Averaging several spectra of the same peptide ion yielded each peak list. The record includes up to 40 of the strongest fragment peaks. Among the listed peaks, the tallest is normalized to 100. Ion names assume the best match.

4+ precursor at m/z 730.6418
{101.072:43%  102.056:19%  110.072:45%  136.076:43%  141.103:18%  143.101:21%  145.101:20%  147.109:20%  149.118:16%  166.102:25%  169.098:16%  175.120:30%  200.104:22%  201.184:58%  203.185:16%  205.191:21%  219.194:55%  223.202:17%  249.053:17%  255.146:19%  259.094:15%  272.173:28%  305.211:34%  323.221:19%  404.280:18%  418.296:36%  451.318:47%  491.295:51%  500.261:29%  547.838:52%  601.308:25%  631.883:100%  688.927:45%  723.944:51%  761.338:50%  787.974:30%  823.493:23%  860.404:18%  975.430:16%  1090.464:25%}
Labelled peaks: 175.120 [y(1) +R] | 272.173 [y(2) +P] | 500.261 [y(5) +GGN] | 601.308 [y(6) +T] | 761.338 [y(7) +C(+57.02)] | 860.404 [y(8) +V] | 975.430 [y(9) +D] | 1090.464 [y(10) +D] | 491.295 [b(3)^2+ +(+304.21)-K(+304.21)ED] | 547.838 [b(4)^2+ +I] | 631.883 [b(6)^2+ +PA] | 723.944 [b(8)^2+ +LA] | 787.974 [b(9)^2+ +Q] | 823.493 [b(10)^2+ +A] | 255.146 [y(2)-NH3] | 141.103 [int. PA-CO] | 169.098 [int. PA] | 200.104 [int. AQ] | 101.072 [immonium Q] | 102.056 [immonium E] | 305.211 [whole tag]
Proposed sequence: (+304.21)-K(+304.21)EDIPALAQAALDDVC(+57.02)TGGNPR (prob. 0.99)
PTMs: an iTRAQ 8-plex tag on the N-terminus, an iTRAQ 8-plex tag on K1 and carbamidomethylation on C16; Calculated mass: 2918.5381 Da; Bonds covered: 14 of 21; Taxon: Escherichia coli; Stretches of unproven order: K1-D3, P5-A6, L7-A8, A11-L12, G18-N20

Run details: Sampled organism(s): Escherichia coli. The spectra were recorded with HCD fragmentation.